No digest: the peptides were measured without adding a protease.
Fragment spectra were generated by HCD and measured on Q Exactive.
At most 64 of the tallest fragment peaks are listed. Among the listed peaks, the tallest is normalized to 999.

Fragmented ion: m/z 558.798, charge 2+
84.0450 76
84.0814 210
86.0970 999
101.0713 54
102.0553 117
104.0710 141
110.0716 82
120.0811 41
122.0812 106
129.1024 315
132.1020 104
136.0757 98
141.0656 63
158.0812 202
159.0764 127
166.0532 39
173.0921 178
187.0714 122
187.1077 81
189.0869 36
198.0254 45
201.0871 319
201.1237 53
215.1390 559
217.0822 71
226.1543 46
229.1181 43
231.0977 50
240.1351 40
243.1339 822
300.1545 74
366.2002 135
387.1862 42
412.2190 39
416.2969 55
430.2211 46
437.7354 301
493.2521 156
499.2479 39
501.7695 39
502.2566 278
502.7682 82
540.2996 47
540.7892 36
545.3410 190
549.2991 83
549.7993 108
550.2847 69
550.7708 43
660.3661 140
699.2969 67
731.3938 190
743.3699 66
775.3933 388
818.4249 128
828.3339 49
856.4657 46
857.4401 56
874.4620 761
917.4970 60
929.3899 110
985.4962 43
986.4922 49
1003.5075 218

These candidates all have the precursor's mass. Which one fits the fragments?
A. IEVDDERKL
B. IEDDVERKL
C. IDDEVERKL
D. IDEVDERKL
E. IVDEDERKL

(A)
Matched fragment ions of the b and y series: 12 for A, 10 for B, 8 for C, 9 for D and 8 for E.

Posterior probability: 0.99
Fragment ions: imm. E-H2O 84.05; imm. K-NH3 84.08; imm. L/I 86.10; imm. E 102.06; y1 132.10; internal-EV-CO 201.12; a2 215.14; internal-EV 229.12; b2 243.13; y3 416.30; y7(2+) 437.74; b8(2+) 493.25; y8(2+) 502.26; y4 545.34; p-H2O(2+) 549.80; p-NH3(2+) 550.28; y5 660.37; y6 775.39; y7-NH3 857.44; y7 874.46; b8 985.50; b8 iso1 986.49; y8 1003.51